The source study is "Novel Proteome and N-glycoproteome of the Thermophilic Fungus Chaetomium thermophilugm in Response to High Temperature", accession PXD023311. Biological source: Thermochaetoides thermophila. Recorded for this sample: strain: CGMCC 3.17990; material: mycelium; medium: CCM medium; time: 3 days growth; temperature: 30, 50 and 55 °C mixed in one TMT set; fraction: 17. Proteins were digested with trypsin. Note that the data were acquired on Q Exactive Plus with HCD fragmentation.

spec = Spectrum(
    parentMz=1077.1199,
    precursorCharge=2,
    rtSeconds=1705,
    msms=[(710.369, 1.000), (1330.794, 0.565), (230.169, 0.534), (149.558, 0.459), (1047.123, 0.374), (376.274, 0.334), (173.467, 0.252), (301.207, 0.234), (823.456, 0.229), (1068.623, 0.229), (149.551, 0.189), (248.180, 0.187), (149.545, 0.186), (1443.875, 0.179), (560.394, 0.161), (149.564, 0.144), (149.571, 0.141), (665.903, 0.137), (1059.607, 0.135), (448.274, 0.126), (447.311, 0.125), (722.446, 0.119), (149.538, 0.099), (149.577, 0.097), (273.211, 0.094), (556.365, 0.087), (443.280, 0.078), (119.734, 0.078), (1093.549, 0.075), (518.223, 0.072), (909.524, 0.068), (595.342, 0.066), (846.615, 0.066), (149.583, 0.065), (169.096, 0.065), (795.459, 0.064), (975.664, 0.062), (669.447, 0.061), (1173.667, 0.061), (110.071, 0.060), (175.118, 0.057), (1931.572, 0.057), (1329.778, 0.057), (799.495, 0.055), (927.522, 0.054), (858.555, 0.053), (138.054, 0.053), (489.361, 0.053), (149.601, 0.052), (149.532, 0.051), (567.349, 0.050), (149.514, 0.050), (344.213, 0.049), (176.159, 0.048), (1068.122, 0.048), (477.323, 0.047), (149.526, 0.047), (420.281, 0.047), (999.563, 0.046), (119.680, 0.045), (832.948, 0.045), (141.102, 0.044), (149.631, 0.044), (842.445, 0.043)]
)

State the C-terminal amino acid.
The residue is lysine (K).

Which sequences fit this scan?
[+229.1629]-AFFDIPEEEK[+229.1629]LK[+229.1629], 99%

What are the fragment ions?
y1 376.274 | y2 489.361 | y3 846.615 | y4 975.664 | y7 1330.794 | y7^2+ 665.903 | y8 1443.875 | y8^2+ 722.446 | b1 301.207 | b2 448.274 | b3 595.342 | b4 710.369 | b5 823.456 | b10^2+ 832.948 | a1 273.211 | a2 420.281 | a3 567.349 | a5 795.459 | prec-H2O^2+ 1068.122 | int PEEEK[+229.1629] 842.445 | whole tag 230.169

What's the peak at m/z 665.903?
The ion observed at m/z 665.903 is y7^2+. It represents the last 7 residues (PEEEKLK), charge 2+.

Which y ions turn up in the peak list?
y1, y2, y3, y4, y7 and y8.